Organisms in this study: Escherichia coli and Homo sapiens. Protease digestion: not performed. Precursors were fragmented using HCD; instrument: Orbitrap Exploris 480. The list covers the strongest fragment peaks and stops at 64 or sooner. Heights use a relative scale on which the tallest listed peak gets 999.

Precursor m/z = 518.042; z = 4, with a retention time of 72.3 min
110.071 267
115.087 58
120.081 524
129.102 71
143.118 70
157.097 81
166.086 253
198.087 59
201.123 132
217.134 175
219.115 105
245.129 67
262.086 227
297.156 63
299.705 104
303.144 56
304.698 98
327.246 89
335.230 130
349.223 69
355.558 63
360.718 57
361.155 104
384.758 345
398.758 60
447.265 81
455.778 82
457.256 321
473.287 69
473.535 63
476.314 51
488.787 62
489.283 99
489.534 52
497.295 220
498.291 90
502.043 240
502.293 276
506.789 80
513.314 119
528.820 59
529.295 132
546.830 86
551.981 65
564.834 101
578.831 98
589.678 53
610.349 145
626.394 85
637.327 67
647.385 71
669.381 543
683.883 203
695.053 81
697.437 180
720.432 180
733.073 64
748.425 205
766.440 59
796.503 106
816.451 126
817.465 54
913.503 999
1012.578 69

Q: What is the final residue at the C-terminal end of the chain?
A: Phenylalanine (F).

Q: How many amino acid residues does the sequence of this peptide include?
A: Residue count: 17.

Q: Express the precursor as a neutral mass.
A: First m/z − 1.00728, then × 4: 2068.139 Da.

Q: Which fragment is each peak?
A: y1 = 166.086, y2 = 303.144, y5 = 669.381, y6 = 816.451, y7 = 913.503, y7++ = 457.256, y8 = 1012.578, y8++ = 506.789, y10++ = 637.327, y16++++ = 489.283, b4 = 513.314, b5 = 626.394, b6 = 697.437, b6++ = 349.223, b7 = 796.503, b7++ = 398.758, b8++ = 455.778, b9++ = 529.295, b10++ = 578.831, b14+++ = 551.981, b15+++ = 589.678, b5-H2O++ = 304.698, b8-NH3++ = 447.265, a2 = 201.123, precursor-CH4SO++++ = 502.043, internal-PF-CO = 217.134, internal-PF = 245.129, internal-NM(+15.99) = 262.086, internal-VNM(+15.99) = 361.155, internal-PFPRLH = 748.425, immonium H = 110.071, immonium F = 120.081, y16++++ 13C = 489.534, precursor-CH4SO++++ 13C = 502.293

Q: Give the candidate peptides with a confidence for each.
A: DLRKLAVNM(+15.99)VPFPRLHF - secure